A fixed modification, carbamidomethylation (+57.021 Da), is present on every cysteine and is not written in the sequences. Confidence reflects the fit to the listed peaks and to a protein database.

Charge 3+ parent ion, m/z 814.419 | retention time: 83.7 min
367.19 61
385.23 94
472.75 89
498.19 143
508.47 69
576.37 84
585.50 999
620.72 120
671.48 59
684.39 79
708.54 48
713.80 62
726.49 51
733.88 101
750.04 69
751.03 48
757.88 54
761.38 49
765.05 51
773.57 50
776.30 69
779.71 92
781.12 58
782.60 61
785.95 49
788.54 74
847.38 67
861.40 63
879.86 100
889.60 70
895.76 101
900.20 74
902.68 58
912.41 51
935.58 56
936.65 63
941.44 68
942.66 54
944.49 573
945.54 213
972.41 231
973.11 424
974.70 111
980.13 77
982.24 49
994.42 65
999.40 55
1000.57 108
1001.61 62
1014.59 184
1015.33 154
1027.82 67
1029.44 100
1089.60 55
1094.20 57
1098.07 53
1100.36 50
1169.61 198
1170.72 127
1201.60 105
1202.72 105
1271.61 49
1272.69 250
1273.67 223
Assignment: [+27.9949]-VQEIWQEFLAPGAPSAINLDSK (prob. 0.40)
Fragment annotation: {"367.19": "b3-H2O", "385.23": "b3", "472.75": "y9²⁺", "498.19": "b4", "576.37": "y5", "585.50": "y12²⁺", "620.72": "y13²⁺", "684.39": "b5", "847.38": "y8", "879.86": "y17²⁺", "941.44": "b7", "944.49": "y9", "945.54": "y9 iso1", "972.41": "y18²⁺", "1015.33": "y10", "1029.44": "y19²⁺", "1169.61": "y12", "1170.72": "y12 iso1", "1201.60": "b9", "1272.69": "b10", "1273.67": "b10 iso1"}

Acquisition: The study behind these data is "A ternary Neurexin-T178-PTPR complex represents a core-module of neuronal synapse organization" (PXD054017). Organisms in this study: Mus musculus and Rattus norvegicus. Sample conditions: material: brain membrane fraction; treatment: affinity purification with anti-GBRG2; method: Orbitrap Elite, CID top10. Enzyme used for proteolysis: trypsin. Fragment masses are of low resolution, good to about 0.5 m/z.